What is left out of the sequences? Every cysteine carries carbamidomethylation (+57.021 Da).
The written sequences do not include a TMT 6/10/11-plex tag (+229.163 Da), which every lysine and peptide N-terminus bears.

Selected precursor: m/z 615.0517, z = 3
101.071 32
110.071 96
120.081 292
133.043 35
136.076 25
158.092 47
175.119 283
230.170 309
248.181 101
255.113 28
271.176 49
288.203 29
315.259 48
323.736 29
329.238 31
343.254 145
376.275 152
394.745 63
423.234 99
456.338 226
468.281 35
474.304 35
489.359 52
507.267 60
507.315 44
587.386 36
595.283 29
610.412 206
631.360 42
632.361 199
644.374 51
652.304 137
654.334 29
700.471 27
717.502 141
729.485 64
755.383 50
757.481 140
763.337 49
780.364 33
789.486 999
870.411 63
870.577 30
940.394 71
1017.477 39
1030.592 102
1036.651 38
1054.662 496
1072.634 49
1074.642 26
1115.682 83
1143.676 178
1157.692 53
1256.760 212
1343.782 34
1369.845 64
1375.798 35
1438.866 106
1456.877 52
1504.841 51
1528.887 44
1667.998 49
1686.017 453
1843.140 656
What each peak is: y1+ 175.119 | y2+ 288.203 | y4+ 474.304 | y5+ 587.386 | y6+ 700.471 | y8+ 870.577 | y10+ 1054.662 | b3+ 789.486 | b6+ 1030.592 | b7+ 1143.676 | b8+ 1256.760 | b9+ 1369.845 | b10+ 1456.877 | y1-NH3+ 158.092 | y2-NH3+ 271.176 | y10-H2O+ 1036.651 | b10-H2O+ 1438.866 | a7+ 1115.682 | precursor+ 1843.140 | int PSGLL 468.281 | cleaved tag 230.170
Suggested sequence: SKDPSGLLISVIR
Conf.: secure
PTMs: only the fixed ones | Calculated mass: 1842.1344 Da | Explained intensity: 51% | Cleavages seen: 9 of 12 | Protein match: Exocyst complex component 4 (EXOC4, Q96A65) | Protein's organism: Homo sapiens

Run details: Origin (species): Homo sapiens. enzyme=trypsin. Measurements were performed with Q Exactive HF-X as the instrument. Peaks come from MaxQuant's processed lists, in which most multiply charged fragments are given as 1+.